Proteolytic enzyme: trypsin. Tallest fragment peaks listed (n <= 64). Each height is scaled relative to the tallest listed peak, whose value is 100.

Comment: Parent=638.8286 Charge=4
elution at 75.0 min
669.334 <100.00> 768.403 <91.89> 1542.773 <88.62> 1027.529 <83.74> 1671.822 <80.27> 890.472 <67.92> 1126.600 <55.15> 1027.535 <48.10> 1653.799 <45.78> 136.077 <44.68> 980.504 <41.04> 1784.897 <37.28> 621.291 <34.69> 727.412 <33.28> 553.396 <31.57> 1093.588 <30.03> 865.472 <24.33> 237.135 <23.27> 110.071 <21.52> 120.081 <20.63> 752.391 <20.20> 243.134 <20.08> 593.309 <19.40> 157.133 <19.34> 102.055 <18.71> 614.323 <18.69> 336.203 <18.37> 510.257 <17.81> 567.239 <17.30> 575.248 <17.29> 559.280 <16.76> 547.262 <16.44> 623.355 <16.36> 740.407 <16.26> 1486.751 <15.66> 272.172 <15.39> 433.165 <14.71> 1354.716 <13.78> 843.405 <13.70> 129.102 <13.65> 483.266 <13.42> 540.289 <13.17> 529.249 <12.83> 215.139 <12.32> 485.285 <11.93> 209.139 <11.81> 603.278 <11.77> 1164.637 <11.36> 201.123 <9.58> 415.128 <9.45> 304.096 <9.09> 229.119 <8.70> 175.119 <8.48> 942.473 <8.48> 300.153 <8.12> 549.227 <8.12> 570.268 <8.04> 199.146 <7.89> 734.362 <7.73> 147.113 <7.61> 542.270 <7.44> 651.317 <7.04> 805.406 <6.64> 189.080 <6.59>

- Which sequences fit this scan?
    HVVFGEVLEGMDIVHYIENVPR - confident, 99%

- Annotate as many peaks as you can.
  102.06: imm E | 110.07: imm H | 120.08: imm F | 136.08: imm Y | 175.12: y1 | 199.15: internal VV | 201.12: internal EV-CO | 209.14: a2 | 215.14: internal LE-CO | 229.12: internal EV | 237.14: b2 | 243.13: internal LE | 272.17: y2 | 300.15: internal LEG | 304.10: internal GMD | 336.20: b3 | 483.27: b4 | 485.29: y4 | 540.29: b5 | 614.32: y5 | 651.32: b6-H2O | 669.33: b6 | 727.41: y6 | 740.41: a7 | 768.40: b7 | 890.47: y7 | 1027.54: y8 | 1126.60: y9 | 1354.72: y11 | 1542.77: y13 | 1653.80: y14-H2O | 1671.82: y14 | 1784.90: y15
Likely interfering peptide: LALDIEIATYR, charge 2, m/z 639.36; its peaks: 623.36: y5 | 752.39: y6 | 865.47: y7 | 980.50: y8 | 1093.59: y9